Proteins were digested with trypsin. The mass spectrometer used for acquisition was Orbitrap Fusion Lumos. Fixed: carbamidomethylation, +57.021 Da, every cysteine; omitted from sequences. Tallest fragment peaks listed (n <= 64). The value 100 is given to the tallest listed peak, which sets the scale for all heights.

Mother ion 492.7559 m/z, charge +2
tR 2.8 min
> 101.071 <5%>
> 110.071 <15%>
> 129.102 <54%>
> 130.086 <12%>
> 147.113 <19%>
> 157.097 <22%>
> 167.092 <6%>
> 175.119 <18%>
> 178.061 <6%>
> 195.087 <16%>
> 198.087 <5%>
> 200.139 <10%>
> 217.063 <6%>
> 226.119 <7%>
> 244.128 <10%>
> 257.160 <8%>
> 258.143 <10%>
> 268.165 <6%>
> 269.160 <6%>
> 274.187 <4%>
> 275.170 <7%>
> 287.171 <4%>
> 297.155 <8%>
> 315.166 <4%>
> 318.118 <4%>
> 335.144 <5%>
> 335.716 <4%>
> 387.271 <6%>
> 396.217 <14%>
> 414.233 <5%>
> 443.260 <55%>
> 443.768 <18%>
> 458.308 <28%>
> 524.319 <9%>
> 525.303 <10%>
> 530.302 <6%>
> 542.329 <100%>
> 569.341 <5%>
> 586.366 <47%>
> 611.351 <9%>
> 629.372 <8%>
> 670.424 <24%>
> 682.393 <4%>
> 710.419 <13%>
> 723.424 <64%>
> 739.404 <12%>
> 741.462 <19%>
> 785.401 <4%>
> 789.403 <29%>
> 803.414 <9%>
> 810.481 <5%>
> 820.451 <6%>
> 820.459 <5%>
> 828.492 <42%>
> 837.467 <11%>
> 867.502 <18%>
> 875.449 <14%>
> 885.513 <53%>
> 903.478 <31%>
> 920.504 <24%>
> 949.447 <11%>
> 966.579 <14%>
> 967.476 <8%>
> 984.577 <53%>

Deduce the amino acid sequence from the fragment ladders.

Converting the precursor at m/z 492.7559 (2+) to neutral mass gives 983.497 Da.

y ladder, read from the C-terminal end, beginning with water plus a proton (19.018):
y1 175.119: +156.101 = R
y2 274.187: +99.068 = V
y3 387.271: +113.084 = L/I
y4 458.308: +71.037 = A
y5 586.366: +128.058 = Q
y6 723.424: +137.058 = H
y7 837.467: +114.043 = N
From the final y ion to the whole peptide (MH+): 147.04 = M(+15.99)

The peptide comes out as M[+15.9949]NHQALVR, calculated mass 983.497 Da. These steps cannot tell L from I.

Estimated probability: 99%
What each peak is: 175.12 is y1, 274.19 is y2, 387.27 is y3, 458.31 is y4, 586.37 is y5, 723.42 is y6, 837.47 is y7, 257.16 is y2-NH3, 569.34 is y5-NH3, 198.09 is b2-CH4SO, 335.14 is b3-CH4SO, 101.07 is imm Q, 110.07 is imm H